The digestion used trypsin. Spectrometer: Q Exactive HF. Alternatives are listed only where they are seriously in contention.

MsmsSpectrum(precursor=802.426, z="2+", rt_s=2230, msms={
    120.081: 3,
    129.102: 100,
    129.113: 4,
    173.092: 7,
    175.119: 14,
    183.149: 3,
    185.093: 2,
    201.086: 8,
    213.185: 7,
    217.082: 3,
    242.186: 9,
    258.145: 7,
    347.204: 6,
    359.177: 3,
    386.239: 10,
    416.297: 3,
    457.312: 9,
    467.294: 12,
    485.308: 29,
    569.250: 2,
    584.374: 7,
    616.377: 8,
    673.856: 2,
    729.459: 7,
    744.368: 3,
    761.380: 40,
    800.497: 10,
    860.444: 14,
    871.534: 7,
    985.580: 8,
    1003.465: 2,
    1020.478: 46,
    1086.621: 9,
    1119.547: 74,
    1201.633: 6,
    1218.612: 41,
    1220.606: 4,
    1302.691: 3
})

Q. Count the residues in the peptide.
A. Length: 15 residues.

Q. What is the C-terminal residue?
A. That is arginine (R).

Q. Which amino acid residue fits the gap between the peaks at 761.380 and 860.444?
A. gap=99.064; residue=valine (V); residue mass=99.068

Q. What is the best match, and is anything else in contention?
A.
  SGLKVVC[Carbamidomethyl]VPTSEATR (99%)

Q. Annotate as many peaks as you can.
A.
129.113 → immonium R
173.092 → AT internal
175.119 → y(1)
201.086 → EA internal
217.082 → SE internal
242.186 → LK internal
258.145 → b(3)
347.204 → y(3)
359.177 → VVC[Carbamidomethyl] internal
386.239 → b(4)
457.312 → a(5)
467.294 → b(5)-H2O
485.308 → b(5)
584.374 → b(6)
673.856 → y(12)++
761.380 → y(7)
860.444 → y(8)
1020.478 → y(9)
1119.547 → y(10)
1218.612 → y(11)

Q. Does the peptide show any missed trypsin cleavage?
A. The number of missed sites is 1: after K4.